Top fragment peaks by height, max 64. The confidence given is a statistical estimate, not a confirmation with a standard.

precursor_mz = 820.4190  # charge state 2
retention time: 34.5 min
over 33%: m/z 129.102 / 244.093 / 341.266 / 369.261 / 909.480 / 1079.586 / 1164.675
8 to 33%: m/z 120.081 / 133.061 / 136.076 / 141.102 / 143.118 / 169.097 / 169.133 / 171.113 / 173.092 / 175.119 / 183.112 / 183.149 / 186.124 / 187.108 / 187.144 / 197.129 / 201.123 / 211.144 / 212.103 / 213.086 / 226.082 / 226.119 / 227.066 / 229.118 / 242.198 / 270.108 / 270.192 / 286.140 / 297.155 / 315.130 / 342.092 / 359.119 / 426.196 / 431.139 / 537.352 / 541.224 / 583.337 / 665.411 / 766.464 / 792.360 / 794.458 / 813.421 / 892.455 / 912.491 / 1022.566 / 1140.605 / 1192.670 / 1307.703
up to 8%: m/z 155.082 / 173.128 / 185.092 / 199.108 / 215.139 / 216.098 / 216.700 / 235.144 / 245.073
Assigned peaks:
  270.192 b2
  369.261 b3
  537.352 b5
  665.411 b6
  794.458 b7
  909.480 b8
  1022.566 b9
  1079.586 b10
  1192.670 b11
  1307.703 b12
  315.130 y3-H2O
  431.139 y4-NH3
  892.455 b8-NH3
  242.198 a2
  341.266 a3
  1164.675 a11
  141.102 internal PA-CO
  143.118 internal LG-CO
  169.097 internal PA
  169.133 internal VP-CO
  171.113 internal LG
  197.129 internal VP
  201.123 internal DL-CO
  216.098 internal DQ-CO
  229.118 internal DL
  244.093 internal DQ
  286.140 internal DLG
  297.155 internal PAQ
  359.119 internal DQD
  426.196 internal PAQE
  541.224 internal PAQED
Call: RIVPAQEDLGLDQDA
Match confidence: high
Alternatives: n/a
Calculated mass: 1638.8213 Da
Intensity explained: 65%
Cleavages seen: 10 of 14
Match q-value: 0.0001
Measured neutral mass: 1638.823 Da
Stretches of unproven order: R1-I2, P4-A5, Q13-A15

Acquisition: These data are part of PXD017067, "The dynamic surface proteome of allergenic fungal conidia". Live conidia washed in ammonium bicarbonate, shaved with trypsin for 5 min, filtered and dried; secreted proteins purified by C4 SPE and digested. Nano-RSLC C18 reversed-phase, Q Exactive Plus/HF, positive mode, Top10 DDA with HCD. Sample conditions: organism: Alternaria alternata; material: resting conidia. The digest was prepared with trypsin.